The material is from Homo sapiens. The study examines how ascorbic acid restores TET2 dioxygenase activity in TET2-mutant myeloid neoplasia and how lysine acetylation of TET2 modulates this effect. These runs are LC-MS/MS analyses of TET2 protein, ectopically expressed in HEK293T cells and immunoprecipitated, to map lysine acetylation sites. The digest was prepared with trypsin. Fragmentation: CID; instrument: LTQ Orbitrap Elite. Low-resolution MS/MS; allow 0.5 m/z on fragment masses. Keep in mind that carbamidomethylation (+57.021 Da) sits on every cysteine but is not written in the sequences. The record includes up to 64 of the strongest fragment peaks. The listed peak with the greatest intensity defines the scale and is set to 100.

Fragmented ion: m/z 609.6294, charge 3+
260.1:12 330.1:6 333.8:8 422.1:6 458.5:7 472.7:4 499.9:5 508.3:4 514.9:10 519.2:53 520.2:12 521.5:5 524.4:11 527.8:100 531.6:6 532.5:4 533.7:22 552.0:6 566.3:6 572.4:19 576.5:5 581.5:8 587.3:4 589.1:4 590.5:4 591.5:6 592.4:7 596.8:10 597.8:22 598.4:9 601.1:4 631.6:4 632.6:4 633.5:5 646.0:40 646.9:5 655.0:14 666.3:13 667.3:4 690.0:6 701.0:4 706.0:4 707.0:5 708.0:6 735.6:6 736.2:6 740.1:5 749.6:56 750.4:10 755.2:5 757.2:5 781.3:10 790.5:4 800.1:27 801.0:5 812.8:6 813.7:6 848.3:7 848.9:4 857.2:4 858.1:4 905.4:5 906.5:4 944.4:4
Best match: LDTPVKTQYDFPSCR
Match confidence: 0.99
Elemental formula: C80H123N21O26S; Precursor error: -0.3 ppm; Cleavages seen: 9 of 14; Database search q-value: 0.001; Observed mass: 1825.866 Da; Peptide ends: one end was not made by the enzyme; Residues the ladder does not order: L1-D2, V5-K6, T7-Q8, S13-R15
Ion assignments: 260.1 (y4^2), 330.1 (b3), 333.8 (y5^2), 422.1 (y3), 472.7 (y7^2), 508.3 (b5-H2O), 514.9 (b9-H2O^2), 519.2 (y4), 520.2 (y4 iso1), 527.8 (y8-H2O^2 or y13-H2O^3), 533.7 (y13^3), 572.4 (b10-H2O^2 or y14^3), 581.5 (b10^2), 587.3 (y9^2), 646.0 (b11-H2O^2), 655.0 (b11^2), 666.3 (y5), 667.3 (y5 iso1), 701.0 (y11^2), 749.6 (y12^2), 781.3 (y6), 800.1 (y13^2), 944.4 (y7)